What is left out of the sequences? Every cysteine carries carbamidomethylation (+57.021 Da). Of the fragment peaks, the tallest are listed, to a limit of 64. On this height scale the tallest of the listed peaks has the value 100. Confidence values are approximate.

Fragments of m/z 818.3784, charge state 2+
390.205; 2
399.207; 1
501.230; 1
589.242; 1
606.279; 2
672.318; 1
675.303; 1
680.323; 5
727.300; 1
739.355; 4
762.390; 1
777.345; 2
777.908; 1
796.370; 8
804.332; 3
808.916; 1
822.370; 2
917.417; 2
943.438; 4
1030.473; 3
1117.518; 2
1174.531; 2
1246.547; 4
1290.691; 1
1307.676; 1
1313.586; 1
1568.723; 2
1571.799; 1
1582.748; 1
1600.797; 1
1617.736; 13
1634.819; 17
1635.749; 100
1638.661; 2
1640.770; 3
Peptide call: EFIESSFGPQDHSR
Conf.: high
Alternative assignments: none
Modifications: none
Molecular formula: C71H102N20O25
Theoretical neutral mass: 1634.7325 Da
Precursor mass error: +6.0 ppm
Intensity explained: 70%
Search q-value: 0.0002
Precursor neutral mass: 1634.742 Da
Stretches of unproven order: E1-F2, P9-D11, H12-R14
Assignments: 390.205 b3+ | 399.207 y3+ | 501.230 b4-H2O+ | 606.279 b5+ | 675.303 b6-H2O+ | 680.323 y12++ | 739.355 y6+ | 796.370 y7+ | 822.370 b7-H2O+ | 943.438 y8+ | 1030.473 y9+ | 1117.518 y10+ | 1246.547 y11+ | 1635.749 prec+

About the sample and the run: The enzyme used for digestion was trypsin. The instrument was timsTOF Pro.